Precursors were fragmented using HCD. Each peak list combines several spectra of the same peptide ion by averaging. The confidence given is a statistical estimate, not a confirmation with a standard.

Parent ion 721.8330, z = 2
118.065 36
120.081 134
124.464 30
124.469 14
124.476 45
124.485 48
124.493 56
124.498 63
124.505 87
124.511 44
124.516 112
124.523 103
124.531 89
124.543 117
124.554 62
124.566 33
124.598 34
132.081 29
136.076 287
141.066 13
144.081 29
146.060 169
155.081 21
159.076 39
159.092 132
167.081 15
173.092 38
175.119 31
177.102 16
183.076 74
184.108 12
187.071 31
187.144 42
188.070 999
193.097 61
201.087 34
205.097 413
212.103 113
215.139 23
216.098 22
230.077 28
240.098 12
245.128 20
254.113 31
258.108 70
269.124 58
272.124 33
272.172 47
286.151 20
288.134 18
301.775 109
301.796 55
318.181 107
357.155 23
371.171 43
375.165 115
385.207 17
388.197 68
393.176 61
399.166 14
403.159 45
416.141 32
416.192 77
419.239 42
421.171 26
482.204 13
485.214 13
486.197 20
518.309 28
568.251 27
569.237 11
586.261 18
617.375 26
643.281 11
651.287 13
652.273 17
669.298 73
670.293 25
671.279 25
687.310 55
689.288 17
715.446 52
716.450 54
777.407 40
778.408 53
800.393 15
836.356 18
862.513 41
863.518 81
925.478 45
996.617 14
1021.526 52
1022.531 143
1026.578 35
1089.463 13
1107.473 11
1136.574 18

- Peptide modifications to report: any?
  Modifications to report: none.

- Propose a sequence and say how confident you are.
  EAGYPNGFSTTLW 99%

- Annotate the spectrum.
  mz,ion
120.081,imm. F
136.076,imm. Y
159.092,imm. W
173.092,a_2+
183.076,b_2-H2O+
201.087,b_2+
205.097,y_1+
240.098,b_3-H2O+
258.108,b_3+
269.124,internal PNG
318.181,y_2+
375.165,internal YPN
393.176,a_4+
403.159,b_4-H2O+
416.192,internal PNGF
421.171,b_4+
671.279,b_7-H2O+
689.288,b_7+
836.356,b_8+
1107.473,b_11-H2O+

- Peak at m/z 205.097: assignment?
  m/z 205.097 is y_1+: the last residue (W), charge 1+.

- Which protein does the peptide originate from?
  Glutathione-binding protein GsiB (gsiB, P75797), residues 340 to 352.